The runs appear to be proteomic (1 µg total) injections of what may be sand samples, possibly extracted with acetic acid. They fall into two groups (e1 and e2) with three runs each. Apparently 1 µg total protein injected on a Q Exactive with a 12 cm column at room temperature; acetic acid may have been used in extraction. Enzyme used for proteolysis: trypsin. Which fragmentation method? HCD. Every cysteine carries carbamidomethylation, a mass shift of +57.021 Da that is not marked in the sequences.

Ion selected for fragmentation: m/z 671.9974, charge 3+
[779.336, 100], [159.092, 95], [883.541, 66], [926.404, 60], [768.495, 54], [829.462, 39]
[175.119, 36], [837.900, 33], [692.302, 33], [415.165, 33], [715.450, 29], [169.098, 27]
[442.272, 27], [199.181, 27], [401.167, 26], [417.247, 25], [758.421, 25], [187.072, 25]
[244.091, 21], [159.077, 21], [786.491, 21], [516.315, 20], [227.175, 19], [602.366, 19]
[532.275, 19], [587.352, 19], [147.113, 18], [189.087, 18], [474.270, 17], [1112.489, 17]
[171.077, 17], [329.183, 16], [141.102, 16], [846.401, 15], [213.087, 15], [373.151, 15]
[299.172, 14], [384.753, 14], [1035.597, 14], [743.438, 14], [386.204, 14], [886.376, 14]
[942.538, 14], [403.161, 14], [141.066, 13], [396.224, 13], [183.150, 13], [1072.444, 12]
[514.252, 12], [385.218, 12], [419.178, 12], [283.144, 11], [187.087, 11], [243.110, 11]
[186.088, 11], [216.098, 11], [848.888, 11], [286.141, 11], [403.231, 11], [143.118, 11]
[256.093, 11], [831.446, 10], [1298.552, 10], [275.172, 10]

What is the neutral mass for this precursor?
A neutral mass of 2012.970 Da follows from (m/z − 1.00728) × 3.

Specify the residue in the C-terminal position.
The residue is lysine (K).

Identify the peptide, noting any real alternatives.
{"GEGLDPAMDWLANQLQQK": "near certain"}

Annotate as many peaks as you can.
147.113: y1, 159.077: a2, 159.092: Imm-W, 187.072: b2, 216.098: a3, 244.091: b3, 275.172: y2, 286.141: internal-GLD, 299.172: internal-LAN, 385.218: y3-H2O, 386.204: y3-NH3, 403.231: y3, 415.165: internal-DPAM, 516.315: y4, 758.421: y6, 829.462: y7, 942.538: y8, 1072.444: b10

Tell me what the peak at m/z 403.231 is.
m/z 403.231 is due to y3, that is, the last 3 residues (QQK), charge 1+.